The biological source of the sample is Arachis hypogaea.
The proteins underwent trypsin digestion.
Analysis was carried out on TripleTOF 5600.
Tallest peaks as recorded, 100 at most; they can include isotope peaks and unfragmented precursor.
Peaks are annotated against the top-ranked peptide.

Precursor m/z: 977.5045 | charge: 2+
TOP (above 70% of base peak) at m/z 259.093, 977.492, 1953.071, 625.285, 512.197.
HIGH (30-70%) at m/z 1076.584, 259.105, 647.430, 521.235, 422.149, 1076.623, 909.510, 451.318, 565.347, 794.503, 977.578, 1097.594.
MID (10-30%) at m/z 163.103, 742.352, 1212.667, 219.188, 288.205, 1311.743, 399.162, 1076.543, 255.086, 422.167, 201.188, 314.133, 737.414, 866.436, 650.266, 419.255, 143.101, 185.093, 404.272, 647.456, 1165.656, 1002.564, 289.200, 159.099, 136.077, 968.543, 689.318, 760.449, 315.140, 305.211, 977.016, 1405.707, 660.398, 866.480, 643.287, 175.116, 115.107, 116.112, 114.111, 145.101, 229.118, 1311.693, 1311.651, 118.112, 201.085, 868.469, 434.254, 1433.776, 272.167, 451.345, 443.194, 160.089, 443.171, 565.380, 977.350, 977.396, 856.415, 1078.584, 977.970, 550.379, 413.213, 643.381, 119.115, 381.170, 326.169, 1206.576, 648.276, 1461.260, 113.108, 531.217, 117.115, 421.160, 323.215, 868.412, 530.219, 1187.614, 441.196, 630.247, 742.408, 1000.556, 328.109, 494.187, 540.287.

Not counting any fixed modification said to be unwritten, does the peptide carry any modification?
Modified: yes (acetylation on the N-terminus and an iTRAQ 8-plex tag on K15).

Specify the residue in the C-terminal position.
K (lysine).

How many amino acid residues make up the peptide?
Residue count: 15.

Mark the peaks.
451.318 y1 +K(+304.21), 550.379 y2 +V, 647.430 y3 +P, 794.503 y4 +F, 909.510 y5 +D, 1097.594 y7 +ST, 1311.693 y9 +VD, 185.093 b2 +(+42.01)-AA, 314.133 b3 +E, 443.171 b4 +E, 530.219 b5 +S, 643.287 b6 +I, 742.352 b7 +V, 512.197 b5-18, 625.285 b6-18, 977.492 precursor^2+, 305.211 intact tag, 113.108 reporter ion, 114.111 reporter ion, 115.107 reporter ion, 116.112 reporter ion, 117.115 reporter ion, 118.112 reporter ion, 119.115 reporter ion

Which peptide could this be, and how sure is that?
(+42.01)-AAEESIVDSTDFPVK(+304.21)
ID confidence: almost certain